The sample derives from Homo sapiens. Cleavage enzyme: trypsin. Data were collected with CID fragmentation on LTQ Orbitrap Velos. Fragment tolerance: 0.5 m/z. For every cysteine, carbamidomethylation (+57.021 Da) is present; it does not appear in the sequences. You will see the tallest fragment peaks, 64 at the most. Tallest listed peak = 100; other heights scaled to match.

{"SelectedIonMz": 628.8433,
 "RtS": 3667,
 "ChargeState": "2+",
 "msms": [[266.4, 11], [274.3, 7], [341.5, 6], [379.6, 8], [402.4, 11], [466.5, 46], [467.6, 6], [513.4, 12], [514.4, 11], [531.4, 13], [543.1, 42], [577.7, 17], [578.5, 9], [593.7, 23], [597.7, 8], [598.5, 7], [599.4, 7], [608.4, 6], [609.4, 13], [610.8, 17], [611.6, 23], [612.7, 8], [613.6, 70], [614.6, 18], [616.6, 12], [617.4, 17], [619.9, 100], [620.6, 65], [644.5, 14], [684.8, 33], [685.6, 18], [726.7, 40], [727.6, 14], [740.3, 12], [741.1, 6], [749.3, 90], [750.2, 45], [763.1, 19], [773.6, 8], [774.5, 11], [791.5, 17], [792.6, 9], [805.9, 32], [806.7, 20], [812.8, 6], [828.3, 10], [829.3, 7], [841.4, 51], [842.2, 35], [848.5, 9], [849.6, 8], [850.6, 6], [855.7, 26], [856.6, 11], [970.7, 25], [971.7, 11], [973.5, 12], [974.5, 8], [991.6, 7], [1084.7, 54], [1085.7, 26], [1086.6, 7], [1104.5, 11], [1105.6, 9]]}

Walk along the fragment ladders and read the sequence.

With m/z 628.8433 and charge 2+, the precursor has a neutral mass of 1255.672 Da.

From the C-terminus, the y series, with water plus one proton (19.018) as its origin:
y2 266.4: +247.4 = maybe C(+57.02) + S; order not shown
y3 379.6: +113.2 = L/I
y4 466.5: +86.9 = S
y5 613.6: +147.1 = F
y6 726.7: +113.1 = L/I
y7 855.7: +129.0 = E
y8 970.7: +115.0 = D
y9 1084.7: +114.0 = N
Step from the last y ion to MH+: 172.0 = maybe A + T, or D + G; order not shown

In the b series, reading runs from the N-terminus and begins at a proton (1.007):
b 402.4: +401.4 = an open gap
b 531.4: +129.0 = E
b 644.5: +113.1 = L/I
b 791.5: +147.0 = F
b 991.6: +200.1 = maybe A + E, or L/I + S, or T + V; order not shown
b 1104.5: +112.9 = L/I
From: last b ion; to: whole peptide (MH+ - H2O); difference: 134.2 = an open gap

The steps fix [gap 172.0]NDELFSLL[gap 134.2], where a mass stands for residues that they leave open. Any L could be I.

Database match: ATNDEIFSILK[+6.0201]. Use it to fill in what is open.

AT accounts for the 172.0 gap (calc. 172.085).
K[+6.0201] accounts for the 134.2 gap (calc. 134.115).
Whole peptide: calculated 1255.676 Da, measured 1255.672.

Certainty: 0.99
Labelled peaks: y2 (266.4), y3 (379.6), b4 (402.4), y4 (466.5), y4+i (467.6), b5-H2O (513.4), b5 (531.4), y9²⁺ (543.1), y10²⁺ (593.7), y5 (613.6), y5+i (614.6), precursor-H2O²⁺ (619.9), b6 (644.5), y6 (726.7), y6+i (727.6), b7-H2O (773.6), b7-NH3 (774.5), b7 (791.5), b7+i (792.6), y7 (855.7), y7+i (856.6), y8 (970.7), y8+i (971.7), b9 (991.6), y9 (1084.7), y9+i (1085.7), b10 (1104.5), b10+i (1105.6)